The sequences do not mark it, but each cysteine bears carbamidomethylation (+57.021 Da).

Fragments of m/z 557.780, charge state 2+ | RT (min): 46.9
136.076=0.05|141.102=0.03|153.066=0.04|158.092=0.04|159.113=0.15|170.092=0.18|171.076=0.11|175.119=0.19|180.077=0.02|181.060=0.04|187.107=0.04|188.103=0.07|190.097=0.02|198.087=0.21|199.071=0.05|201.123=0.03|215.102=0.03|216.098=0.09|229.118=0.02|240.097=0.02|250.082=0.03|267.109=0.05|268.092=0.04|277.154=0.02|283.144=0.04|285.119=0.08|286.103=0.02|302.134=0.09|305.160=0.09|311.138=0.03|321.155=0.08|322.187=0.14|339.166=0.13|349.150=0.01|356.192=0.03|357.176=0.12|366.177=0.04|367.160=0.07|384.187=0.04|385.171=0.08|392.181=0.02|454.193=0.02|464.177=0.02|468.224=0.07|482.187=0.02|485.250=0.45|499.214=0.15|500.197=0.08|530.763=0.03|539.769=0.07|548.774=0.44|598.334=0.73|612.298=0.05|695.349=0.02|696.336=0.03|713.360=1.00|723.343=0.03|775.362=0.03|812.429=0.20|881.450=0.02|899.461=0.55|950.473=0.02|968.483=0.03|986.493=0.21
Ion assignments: 175.119: y1 +R; 322.187: y2 +F; 485.250: y3 +Y; 598.334: y4 +I; 713.360: y5 +D; 812.429: y6 +V; 899.461: y7 +S; 986.493: y8 +S; 216.098: b2 +QS; 158.092: y1-NH3; 305.160: y2-NH3; 468.224: y3-NH3; 695.349: y5-H2O; 696.336: y5-NH3; 881.450: y7-H2O; 968.483: y8-H2O; 198.087: b2-H2O; 199.071: b2-NH3; 285.119: b3-H2O; 286.103: b3-NH3; 384.187: b4-H2O; 385.171: b4-NH3; 499.214: b5-H2O; 500.197: b5-NH3; 612.298: b6-H2O; 775.362: b7-H2O; 188.103: a2; 548.774: precursor-H2O++; 159.113: int(SV-CO); 187.107: int(SV); 201.123: int(DI-CO); 215.102: int(VD); 229.118: int(DI); 277.154: int(IY); 283.144: int(YF-CO); 302.134: int(SVD); 311.138: int(YF); 392.181: int(DIY); 136.076: Imm-Y
Candidates:
  QSSVDIYFR, confident
Mods: none | Elemental formula: C50H75N13O16 | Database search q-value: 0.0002 | Protein: Glutamate receptor ionotropic, NMDA 1 (Grin1, P35438) | Location: 686-694

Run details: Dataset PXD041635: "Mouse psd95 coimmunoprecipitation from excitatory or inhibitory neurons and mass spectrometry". Material from Mus musculus was analysed. Sample conditions: genotype: PSD95-GFP knock-in, Cre in CaMKII excitatory neurons; neuron type: excitatory; extract: GFP nanobody pull-down of PSD95 complexes. Proteins were digested with trypsin. Instrument = LTQ; fragmentation = HCD.